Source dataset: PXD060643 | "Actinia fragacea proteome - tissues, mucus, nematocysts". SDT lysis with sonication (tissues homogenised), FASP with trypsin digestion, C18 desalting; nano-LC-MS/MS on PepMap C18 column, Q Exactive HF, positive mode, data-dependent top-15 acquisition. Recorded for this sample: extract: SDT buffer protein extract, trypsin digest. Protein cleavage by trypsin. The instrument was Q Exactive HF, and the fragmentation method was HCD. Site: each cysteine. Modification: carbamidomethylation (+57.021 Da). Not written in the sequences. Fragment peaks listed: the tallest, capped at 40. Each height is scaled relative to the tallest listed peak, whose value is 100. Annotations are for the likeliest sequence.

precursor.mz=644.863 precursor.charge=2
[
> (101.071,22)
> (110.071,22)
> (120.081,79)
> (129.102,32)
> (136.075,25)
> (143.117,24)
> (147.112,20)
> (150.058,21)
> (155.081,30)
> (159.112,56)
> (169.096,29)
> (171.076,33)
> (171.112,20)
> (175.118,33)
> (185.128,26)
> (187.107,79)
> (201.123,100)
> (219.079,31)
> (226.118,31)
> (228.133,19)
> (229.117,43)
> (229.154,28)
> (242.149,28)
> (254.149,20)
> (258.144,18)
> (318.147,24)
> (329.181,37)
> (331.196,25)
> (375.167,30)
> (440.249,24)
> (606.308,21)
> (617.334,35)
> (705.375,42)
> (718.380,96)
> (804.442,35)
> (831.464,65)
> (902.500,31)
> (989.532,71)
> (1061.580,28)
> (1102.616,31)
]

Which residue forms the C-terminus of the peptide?
Arginine (R)

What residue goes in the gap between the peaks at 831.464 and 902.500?
The observed gap, 71.036, agrees with the residue mass of alanine (A), 71.037.

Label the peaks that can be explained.
101.071 → Q immonium
159.112 → a(2)
169.096 → b(2)-H2O
175.118 → y(1)
187.107 → b(2)
440.249 → b(5)-H2O
617.334 → y(5)
718.380 → y(6)
831.464 → y(7)
902.500 → y(8)
989.532 → y(9)
1102.616 → y(10)

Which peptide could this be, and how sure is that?
SVLSAITSVQQR - very strong, 99%